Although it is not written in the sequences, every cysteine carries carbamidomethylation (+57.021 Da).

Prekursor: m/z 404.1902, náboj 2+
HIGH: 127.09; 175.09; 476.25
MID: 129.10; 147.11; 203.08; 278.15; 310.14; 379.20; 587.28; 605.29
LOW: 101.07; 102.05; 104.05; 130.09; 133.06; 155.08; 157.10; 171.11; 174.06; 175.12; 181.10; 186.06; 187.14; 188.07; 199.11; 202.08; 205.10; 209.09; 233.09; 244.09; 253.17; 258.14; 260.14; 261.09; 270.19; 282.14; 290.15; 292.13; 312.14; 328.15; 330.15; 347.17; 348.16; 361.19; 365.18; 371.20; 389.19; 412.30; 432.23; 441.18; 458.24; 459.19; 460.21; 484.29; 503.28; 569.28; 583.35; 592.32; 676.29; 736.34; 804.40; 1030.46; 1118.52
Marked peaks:
y1	147.11
y2	278.15
y3	379.20
y4	476.25
y5	605.29
y6	736.34
b2	203.08
y1-H2O	129.10
y1-NH3	130.09
y2-H2O	260.14
y3-H2O	361.19
y4-H2O	458.24
y5-H2O	587.28
a2	175.09
int. PT-CO	171.11
int. PT-H2O	181.10
int. PT	199.11
int. TM-CO	205.10
int. TM	233.09
int. ME	261.09
int. EPT-H2O	310.14
int. PTM-H2O	312.14
int. EPT	328.15
int. PTM	330.15
int. MEPT	459.19
Imm-E	102.05
Imm-M	104.05
Candidate: AMEPTMK
Assignment confidence: 99%
Close rivals: none close
Chemical formula: C33H58N8O11S2
Error: -1.0 ppm
Intensity explained: 65%
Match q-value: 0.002
Precursor neutral mass: 806.366 Da

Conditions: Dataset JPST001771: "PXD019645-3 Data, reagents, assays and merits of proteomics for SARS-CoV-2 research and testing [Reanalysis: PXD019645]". Experimental condition: material: cells. Proteolytic enzyme: trypsin. Spectra from Orbitrap Fusion Lumos.